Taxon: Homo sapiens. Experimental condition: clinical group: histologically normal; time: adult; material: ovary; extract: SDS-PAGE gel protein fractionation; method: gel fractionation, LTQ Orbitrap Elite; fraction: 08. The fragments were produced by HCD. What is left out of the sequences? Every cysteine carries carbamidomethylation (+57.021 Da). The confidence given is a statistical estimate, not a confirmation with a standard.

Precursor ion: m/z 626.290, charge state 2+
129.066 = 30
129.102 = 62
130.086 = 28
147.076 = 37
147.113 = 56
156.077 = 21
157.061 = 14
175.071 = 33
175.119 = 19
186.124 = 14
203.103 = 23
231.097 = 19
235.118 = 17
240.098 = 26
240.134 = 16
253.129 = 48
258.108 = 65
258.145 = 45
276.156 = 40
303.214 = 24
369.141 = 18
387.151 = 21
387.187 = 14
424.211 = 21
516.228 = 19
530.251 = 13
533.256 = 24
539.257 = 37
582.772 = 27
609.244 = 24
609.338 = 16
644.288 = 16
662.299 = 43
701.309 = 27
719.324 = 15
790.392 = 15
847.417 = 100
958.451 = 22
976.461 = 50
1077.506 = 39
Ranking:
- SSTEGKEQEEK (99%)
PTMs: none
Chemical formula: C49H82N14O24
Monoisotopic mass: 1250.5626 Da
Protein's organism: Homo sapiens
Order not fixed by the main ion series: Q8-E9
Marked peaks:
129.066 = 30 ?
129.102 = 62 y(1)-H2O
130.086 = 28 y(1)-NH3
147.076 = 37 a(2)
147.113 = 56 y(1)
156.077 = 21 ?
157.061 = 14 b(2)-H2O
175.071 = 33 b(2)
175.119 = 19 ?
186.124 = 14 int GK
203.103 = 23 int TE-CO
231.097 = 19 int TE
235.118 = 17 ?
240.098 = 26 ?
240.134 = 16 ?
253.129 = 48 ?
258.108 = 65 b(3)-H2O
258.145 = 45 y(2)-H2O
276.156 = 40 y(2)
303.214 = 24 ?
369.141 = 18 ?
387.151 = 21 b(4)-H2O
387.187 = 14 y(3)-H2O
424.211 = 21 y(7)^2
516.228 = 19 y(4)-NH3
530.251 = 13 y(9)-H2O^2
533.256 = 24 y(4)
539.257 = 37 y(9)^2
582.772 = 27 y(10)^2
609.244 = 24 ?
609.338 = 16 ?
644.288 = 16 y(5)-H2O
662.299 = 43 y(5)
701.309 = 27 b(7)-H2O
719.324 = 15 b(7)
790.392 = 15 y(6)
847.417 = 100 y(7)
958.451 = 22 y(8)-H2O
976.461 = 50 y(8)
1077.506 = 39 y(9)